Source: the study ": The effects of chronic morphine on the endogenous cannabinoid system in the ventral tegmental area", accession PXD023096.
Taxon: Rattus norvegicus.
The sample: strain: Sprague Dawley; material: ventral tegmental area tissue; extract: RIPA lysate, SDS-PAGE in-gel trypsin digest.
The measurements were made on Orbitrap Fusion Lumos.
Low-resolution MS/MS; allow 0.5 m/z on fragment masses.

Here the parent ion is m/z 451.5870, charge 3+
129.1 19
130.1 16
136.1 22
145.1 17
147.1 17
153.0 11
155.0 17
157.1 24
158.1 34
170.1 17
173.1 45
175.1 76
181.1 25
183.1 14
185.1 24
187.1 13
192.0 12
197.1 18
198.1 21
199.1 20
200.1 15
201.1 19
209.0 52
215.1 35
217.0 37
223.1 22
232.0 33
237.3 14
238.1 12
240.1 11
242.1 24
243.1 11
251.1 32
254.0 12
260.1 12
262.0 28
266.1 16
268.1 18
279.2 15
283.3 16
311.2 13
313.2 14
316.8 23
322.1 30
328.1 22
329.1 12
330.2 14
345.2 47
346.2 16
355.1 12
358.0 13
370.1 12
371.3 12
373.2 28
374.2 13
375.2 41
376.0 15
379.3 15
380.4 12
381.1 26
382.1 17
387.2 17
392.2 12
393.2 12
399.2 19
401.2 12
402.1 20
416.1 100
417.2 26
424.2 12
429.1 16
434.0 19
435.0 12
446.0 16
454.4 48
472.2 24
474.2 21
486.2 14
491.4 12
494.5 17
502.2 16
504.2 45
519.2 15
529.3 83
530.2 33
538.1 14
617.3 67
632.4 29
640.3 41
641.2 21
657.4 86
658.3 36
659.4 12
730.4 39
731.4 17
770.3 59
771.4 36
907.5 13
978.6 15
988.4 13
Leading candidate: M(+15.99)NIAHLQLALGR
Assignment confidence: 99%
Modified residues: oxidation on M1
Molecular formula: C58H101N19O16S
Monoisotopic mass: 1351.7394 Da
Explained intensity: 36%
Bond coverage: 10 of 11
Protein match: G-protein-signaling modulator 1 (Gpsm1, Q9R080)
Residues: 370-381
Taxon: Rattus norvegicus
Peak assignments: y1-H2O 157.1; y3^2 173.1; y1 175.1; y2 232.0; b2 262.0; y3-NH3 328.1; y3 345.2; b3-NH3 358.0; b3 375.2; y4 416.1; y4 M+1 417.2; b4-NH3 429.1; y8^2 454.4; y5 529.3; y5 M+1 530.2; y6 657.4; y6 M+1 658.3; y7 770.3; y7 M+1 771.4; y8 907.5; y9 978.6